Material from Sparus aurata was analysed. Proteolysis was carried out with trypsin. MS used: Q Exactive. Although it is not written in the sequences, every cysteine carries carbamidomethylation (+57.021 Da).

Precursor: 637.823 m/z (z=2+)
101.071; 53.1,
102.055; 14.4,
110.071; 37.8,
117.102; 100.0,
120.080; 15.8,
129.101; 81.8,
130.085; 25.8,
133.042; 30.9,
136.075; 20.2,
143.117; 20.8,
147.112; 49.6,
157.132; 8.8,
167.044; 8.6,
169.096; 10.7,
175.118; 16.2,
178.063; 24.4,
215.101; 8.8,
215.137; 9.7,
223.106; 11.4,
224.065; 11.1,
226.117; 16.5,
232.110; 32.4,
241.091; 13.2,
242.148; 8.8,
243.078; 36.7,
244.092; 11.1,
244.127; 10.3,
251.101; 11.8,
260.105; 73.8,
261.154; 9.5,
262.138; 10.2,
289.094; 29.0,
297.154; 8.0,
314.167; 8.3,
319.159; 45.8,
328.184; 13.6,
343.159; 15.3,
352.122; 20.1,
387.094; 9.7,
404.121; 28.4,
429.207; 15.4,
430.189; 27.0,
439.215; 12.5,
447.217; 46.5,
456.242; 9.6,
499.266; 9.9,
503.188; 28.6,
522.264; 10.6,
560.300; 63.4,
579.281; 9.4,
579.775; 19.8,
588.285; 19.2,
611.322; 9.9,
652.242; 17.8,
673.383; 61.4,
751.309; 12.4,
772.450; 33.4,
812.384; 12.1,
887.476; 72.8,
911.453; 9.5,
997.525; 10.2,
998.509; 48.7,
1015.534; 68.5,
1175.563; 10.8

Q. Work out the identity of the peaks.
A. 147.112: y1 +K | 262.138: y2 +D | 319.159: y3 +G | 447.217: y4 +Q | 560.300: y5 +L | 673.383: y6 +L | 772.450: y7 +V | 887.476: y8 +D | 1015.534: y9 +Q | 1175.563: y10 +C | 588.285: y10++ | 260.105: b2 +VC | 503.188: b4 +QD | 129.101: y1-H2O | 130.085: y1-NH3 | 244.127: y2-H2O | 429.207: y4-H2O | 430.189: y4-NH3 | 997.525: y9-H2O | 998.509: y9-NH3 | 499.266: y9-H2O++ | 579.281: y10-H2O++ | 579.775: y10-NH3++ | 232.110: a2 | 215.101: internal-DV | 242.148: internal-LQ | 244.092: internal-QD | 289.094: internal-CQ | 328.184: internal-DVL | 343.159: internal-QDV | 404.121: internal-CQD | 456.242: internal-QDVL | 101.071: imm(Q) | 133.042: imm(C(cam))

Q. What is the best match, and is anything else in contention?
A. VCQDVLLQGDK (confidence 99%)

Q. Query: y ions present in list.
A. y1, y2, y3, y4, y5, y6, y7, y8, y9 and y10.

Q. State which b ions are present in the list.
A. b2 and b4.